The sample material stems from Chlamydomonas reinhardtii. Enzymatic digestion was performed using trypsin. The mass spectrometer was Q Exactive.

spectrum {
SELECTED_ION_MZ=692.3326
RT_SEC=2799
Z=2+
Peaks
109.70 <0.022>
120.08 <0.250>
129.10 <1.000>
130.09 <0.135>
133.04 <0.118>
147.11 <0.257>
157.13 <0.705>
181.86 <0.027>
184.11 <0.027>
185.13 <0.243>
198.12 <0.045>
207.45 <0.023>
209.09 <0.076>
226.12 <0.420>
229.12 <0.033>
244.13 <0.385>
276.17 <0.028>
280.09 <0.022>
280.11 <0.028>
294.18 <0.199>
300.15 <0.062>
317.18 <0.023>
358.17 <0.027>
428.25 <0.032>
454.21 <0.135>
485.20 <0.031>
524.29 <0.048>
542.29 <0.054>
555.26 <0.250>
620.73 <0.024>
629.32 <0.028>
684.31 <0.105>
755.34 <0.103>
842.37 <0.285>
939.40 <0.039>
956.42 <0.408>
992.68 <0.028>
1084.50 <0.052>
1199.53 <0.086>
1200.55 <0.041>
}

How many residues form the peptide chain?
It contains 12 residues.

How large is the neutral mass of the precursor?
Neutral mass: 1382.651 Da; formula: (m/z − 1.00728) × 2.

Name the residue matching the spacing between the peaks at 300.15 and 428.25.
Measured gap 128.10 versus residue mass 128.09: a match to lysine (K).

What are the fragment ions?
ion	m/z
y1 +K	147.11
y2 +F	294.18
y3 +C[Carbamidomethyl]	454.21
y4 +T	555.26
y5 +E	684.31
y6 +A	755.34
y7 +S	842.37
y8 +N	956.42
y9 +K	1084.50
y10 +D	1199.53
b2 +AL	185.13
b3 +D	300.15
b4 +K	428.25
b5 +N	542.29
b6 +S	629.32
y1-H2O	129.10
y1-NH3	130.09
y2-H2O	276.17
y8-NH3	939.40
b5-H2O	524.29
a2	157.13
int. LD	229.12
int. DK	244.13
int. DKN	358.17
F immonium	120.08
C(cam) immonium	133.04

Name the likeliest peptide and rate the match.
1. ALDKNSAETC[Carbamidomethyl]FK - very high

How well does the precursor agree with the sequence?
The calculated value is m/z 692.3323, and the resulting error is +0.5 ppm.